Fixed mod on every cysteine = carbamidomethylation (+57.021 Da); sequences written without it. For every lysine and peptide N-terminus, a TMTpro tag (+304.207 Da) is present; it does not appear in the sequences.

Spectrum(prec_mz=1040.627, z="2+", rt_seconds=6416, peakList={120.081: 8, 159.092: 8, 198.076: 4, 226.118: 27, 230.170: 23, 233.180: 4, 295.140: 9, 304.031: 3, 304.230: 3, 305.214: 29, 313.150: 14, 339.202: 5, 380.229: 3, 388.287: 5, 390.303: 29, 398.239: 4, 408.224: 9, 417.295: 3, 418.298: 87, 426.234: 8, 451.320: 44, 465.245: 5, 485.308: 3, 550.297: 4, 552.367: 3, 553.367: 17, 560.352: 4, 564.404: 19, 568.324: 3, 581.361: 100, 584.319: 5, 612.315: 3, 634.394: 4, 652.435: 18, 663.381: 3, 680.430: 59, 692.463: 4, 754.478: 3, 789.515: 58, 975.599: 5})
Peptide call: LYVPQSLWPQIK
Probability: 0.99
Modifications: only the fixed ones
Elemental formula: C88[13C]14H160N18[15N]4O23
Calculated monoisotopic mass: 2079.2378 Da
Backbone bonds with an ion: 8 of 11
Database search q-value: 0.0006
Neutral mass: 2079.239 Da
Order not shown by the fragments: P4-L7
Peak annotations: [(581.361, "b2"), (418.298, "b1"), (680.430, "b3"), (789.515, "y4"), (451.320, "y1"), (390.303, "a1"), (305.214, "cleaved tag"), (226.118, "int. PQ"), (564.404, "y2"), (652.435, "a3"), (553.367, "a2"), (313.150, "int. PQS"), (295.140, "int. PQS-H2O"), (426.234, "int. PQSL"), (159.092, "W immonium"), (975.599, "y5"), (339.202, "int. PQI"), (692.463, "y3"), (612.315, "int. PQSLW")]

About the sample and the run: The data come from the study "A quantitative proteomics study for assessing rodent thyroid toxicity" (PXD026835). This one is from Rattus norvegicus. Proteolytic enzyme: trypsin. MS instrument: Q Exactive HF | fragmentation: HCD.